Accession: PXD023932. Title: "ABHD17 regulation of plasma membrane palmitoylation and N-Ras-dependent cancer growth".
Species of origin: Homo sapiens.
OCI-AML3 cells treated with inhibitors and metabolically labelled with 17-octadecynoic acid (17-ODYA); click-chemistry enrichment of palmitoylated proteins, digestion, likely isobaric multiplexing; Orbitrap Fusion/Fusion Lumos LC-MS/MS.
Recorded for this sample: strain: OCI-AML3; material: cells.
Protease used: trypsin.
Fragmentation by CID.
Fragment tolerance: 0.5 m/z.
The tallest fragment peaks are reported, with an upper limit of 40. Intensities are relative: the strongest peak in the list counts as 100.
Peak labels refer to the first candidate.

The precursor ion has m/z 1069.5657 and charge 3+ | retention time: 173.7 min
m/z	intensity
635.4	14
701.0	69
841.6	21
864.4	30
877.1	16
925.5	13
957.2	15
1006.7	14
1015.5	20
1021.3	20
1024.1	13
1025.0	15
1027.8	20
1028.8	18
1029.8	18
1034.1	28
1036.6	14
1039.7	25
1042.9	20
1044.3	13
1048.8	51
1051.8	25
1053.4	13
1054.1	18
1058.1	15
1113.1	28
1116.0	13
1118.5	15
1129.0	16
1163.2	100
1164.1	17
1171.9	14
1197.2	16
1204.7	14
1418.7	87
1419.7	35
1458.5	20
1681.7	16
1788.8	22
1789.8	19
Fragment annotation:
y_8: 864.4
y_17: 1788.8
b_10: 1204.7
b_12 +TI: 1418.7
b_18++: 1015.5
b_21++ +ITV: 1171.9
b_26++: 1458.5
b_18-H2O++: 1006.7
b_21-H2O++: 1163.2
b_12 isotope: 1419.7
y_17 isotope: 1789.8
Proposed peptide: (tmt)-VLTDSGSLDSTIPGIENTITVTTEQLTTA
Assignment confidence: possible
Measured neutral mass: 3205.675 Da